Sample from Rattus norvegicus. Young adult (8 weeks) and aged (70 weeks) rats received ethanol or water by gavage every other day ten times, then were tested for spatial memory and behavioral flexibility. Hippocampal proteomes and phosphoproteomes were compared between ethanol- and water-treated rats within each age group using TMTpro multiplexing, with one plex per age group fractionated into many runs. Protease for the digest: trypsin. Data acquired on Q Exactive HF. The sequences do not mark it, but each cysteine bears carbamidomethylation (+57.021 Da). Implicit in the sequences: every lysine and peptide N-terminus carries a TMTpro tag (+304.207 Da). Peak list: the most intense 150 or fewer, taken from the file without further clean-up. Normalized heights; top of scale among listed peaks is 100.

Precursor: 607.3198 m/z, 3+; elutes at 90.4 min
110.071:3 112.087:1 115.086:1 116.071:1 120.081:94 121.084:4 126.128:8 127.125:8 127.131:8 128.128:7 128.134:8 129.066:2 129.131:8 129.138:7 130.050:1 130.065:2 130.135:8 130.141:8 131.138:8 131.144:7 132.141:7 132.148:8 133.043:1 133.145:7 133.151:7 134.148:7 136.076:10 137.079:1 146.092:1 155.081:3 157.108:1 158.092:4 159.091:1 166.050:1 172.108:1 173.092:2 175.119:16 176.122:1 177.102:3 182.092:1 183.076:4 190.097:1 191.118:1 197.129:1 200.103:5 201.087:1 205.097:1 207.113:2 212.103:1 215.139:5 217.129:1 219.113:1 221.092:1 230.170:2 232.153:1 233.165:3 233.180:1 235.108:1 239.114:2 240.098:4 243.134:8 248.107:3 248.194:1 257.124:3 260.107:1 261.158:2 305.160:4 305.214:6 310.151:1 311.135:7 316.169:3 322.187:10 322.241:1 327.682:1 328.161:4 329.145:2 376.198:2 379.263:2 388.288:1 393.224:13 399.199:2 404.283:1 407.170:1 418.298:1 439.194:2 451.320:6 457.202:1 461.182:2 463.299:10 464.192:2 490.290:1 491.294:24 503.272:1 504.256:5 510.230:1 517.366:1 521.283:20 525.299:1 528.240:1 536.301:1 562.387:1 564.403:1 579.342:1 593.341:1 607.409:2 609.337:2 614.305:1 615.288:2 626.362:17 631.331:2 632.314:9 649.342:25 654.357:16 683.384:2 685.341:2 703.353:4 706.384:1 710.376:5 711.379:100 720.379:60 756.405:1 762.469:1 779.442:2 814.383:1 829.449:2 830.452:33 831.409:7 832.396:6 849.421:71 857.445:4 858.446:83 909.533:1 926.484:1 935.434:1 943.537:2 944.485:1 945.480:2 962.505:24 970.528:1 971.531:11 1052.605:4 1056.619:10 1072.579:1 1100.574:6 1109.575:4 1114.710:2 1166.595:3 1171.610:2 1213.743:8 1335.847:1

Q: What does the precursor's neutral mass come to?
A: That works out to 1818.938 Da: (m/z − 1.00728) × 3.

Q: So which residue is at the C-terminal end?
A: Arginine, written R.

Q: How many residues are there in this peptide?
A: Peptide length = 12 residues.

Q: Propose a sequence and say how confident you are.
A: WYGFLEAQQAFR
Confidence: confident

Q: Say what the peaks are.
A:
112.087 → imm(R-NH3)
120.081 → imm(F)
121.084 → imm(F) isotope
126.128 → reporter
127.125 → reporter
127.131 → reporter
128.128 → reporter
128.134 → reporter
129.131 → reporter
129.138 → reporter
130.135 → reporter
130.141 → reporter
131.138 → reporter
131.144 → reporter
132.141 → reporter
132.148 → reporter
133.145 → reporter
133.151 → reporter
134.148 → reporter
136.076 → imm(Y)
137.079 → imm(Y) isotope
157.108 → y1-H2O+
158.092 → y1-NH3+
159.091 → imm(W)
172.108 → internal-AQ-CO
173.092 → internal-EA-CO
175.119 → y1+
176.122 → y1+ isotope
177.102 → internal-GF-CO
183.076 → internal-EA-H2O
191.118 → internal-AF-CO
200.103 → internal-AQ
201.087 → internal-EA
205.097 → internal-GF
215.139 → internal-LE-CO
219.113 → internal-AF
221.092 → internal-YG
233.165 → internal-FL-CO
243.134 → internal-LE
257.124 → internal-QQ
261.158 → internal-FL
305.160 → y2-NH3+
305.214 → cleaved tag
311.135 → internal-EAQ-H2O
322.187 → y2+
328.161 → internal-AQQ
329.145 → internal-EAQ
376.198 → y3-NH3+
393.224 → y3+
399.199 → internal-AQQA
457.202 → internal-EAQQ
463.299 → a1+
491.294 → b1+
503.272 → y4-H2O+
504.256 → y4-NH3+
521.283 → y4+
626.362 → a2+
632.314 → y5-NH3+
649.342 → y5+
654.357 → b2+
683.384 → a3+
703.353 → y6-NH3+
711.379 → b3+
720.379 → y6+
830.452 → a4+
831.409 → y7-H2O+
832.396 → y7-NH3+
849.421 → y7+
858.446 → b4+
943.537 → a5+
945.480 → y8-NH3+
962.505 → y8+
971.531 → b5+
1072.579 → a6+
1100.574 → b6+
1109.575 → y9+
1166.595 → y10+
1171.610 → b7+

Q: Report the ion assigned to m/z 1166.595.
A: The annotation at m/z 1166.595 is y10+, which stands for the last 10 residues (GFLEAQQAFR), charge 1+.

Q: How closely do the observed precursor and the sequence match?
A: With a calculated m/z of 607.3199, the error comes to -0.1 ppm.

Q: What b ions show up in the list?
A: b1, b2, b3, b4, b5, b6 and b7.

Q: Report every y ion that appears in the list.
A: y1, y2, y3, y4, y5, y6, y7, y8, y9 and y10.